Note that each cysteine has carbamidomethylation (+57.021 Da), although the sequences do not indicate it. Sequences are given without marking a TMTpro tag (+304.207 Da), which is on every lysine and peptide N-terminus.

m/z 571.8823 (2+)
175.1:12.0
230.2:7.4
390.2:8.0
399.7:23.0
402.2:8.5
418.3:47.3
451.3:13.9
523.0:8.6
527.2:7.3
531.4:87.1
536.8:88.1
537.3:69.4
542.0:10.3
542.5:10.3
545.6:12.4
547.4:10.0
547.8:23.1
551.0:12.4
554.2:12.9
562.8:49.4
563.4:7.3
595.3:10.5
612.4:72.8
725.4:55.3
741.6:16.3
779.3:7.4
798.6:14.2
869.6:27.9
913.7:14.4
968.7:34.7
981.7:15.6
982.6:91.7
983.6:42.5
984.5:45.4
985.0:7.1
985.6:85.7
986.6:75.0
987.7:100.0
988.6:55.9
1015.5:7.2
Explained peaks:
m/z 175.1: y1 +R
m/z 402.2: y4 +GAV
m/z 612.4: y6 +PL
m/z 725.4: y7 +I
m/z 418.3: b1 +L
m/z 531.4: b2 +I
m/z 741.6: b4 +PL
m/z 798.6: b5 +G
m/z 869.6: b6 +A
m/z 968.7: b7 +V
m/z 595.3: y6-NH3
m/z 390.2: a1
m/z 562.8: parent-H2O(2+)
Proposed peptide: LIPLGAVR
Posterior probability: 99%
Precursor mass error: -0.6 ppm
Bond coverage: 6 of 7
From protein: Glyoxalase-like domain-containing protein (KY5_7490c, A0A291QLR6)
Precursor neutral mass: 1141.750 Da
Order not fixed by the main ion series: P3-L4

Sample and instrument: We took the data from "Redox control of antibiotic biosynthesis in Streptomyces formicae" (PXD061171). The sample was obtained from Streptomyces formicae. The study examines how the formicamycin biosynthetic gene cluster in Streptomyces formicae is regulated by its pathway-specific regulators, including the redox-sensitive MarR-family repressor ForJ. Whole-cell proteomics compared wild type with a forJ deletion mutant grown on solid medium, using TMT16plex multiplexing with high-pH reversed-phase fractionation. Sample details: material: whole-cell biomass; medium: SFM agar; time: 5 days growth. Protease for the digest: trypsin. Run on Orbitrap Eclipse, fragmented with CID. The fragment scans are low resolution (about ±0.5 m/z).